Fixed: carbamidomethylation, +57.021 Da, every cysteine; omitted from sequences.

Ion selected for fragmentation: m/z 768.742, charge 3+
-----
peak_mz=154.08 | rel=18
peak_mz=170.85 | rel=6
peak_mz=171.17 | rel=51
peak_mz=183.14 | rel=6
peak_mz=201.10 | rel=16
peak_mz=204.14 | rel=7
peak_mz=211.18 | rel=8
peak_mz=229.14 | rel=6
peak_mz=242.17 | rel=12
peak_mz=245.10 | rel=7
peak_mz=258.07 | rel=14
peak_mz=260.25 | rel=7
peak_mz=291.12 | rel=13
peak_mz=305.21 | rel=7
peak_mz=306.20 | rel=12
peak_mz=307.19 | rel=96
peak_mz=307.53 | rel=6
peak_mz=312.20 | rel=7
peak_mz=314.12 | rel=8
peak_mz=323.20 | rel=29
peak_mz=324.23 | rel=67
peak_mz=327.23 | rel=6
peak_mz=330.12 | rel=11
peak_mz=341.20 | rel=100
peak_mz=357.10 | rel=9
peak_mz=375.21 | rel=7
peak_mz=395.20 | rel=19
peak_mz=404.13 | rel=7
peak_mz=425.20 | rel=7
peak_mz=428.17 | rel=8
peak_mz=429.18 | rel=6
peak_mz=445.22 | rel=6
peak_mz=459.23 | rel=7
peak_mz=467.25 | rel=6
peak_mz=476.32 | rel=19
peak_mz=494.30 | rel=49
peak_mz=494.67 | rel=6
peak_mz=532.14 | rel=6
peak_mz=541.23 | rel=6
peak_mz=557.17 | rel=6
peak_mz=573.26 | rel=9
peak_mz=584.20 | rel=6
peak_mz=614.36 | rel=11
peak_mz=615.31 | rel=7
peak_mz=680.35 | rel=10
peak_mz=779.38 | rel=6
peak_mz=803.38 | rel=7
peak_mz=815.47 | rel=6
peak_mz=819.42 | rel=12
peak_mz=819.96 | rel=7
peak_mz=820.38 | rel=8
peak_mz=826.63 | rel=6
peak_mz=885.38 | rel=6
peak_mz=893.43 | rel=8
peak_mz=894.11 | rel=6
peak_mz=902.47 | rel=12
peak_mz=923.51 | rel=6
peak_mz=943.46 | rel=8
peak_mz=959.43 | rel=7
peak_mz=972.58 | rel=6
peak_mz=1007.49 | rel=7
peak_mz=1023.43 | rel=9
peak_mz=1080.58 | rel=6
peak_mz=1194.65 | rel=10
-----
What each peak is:
mz,ion
204.14,y2
291.12,y3
404.13,y4
614.36,y6
943.46,y9
819.42,y15^2+
1007.49,b18^2+
258.07,b3-18
First choice: GSMIMFPSFILHEVTPIISGK
Confidence in the match: fairly confident
Mods: none; Share of listed intensity explained: 9%; Organism: Trichodesmium erythraeum; Precursor neutral mass: 2303.204 Da

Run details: Biological source: Trichodesmium erythraeum IMS101. Recorded for this sample: strain: IMS101. The protein sample was treated with trypsin for digestion. Instrument used: Orbitrap Fusion. Fragments were measured at unit resolution, so match them within 0.5 m/z.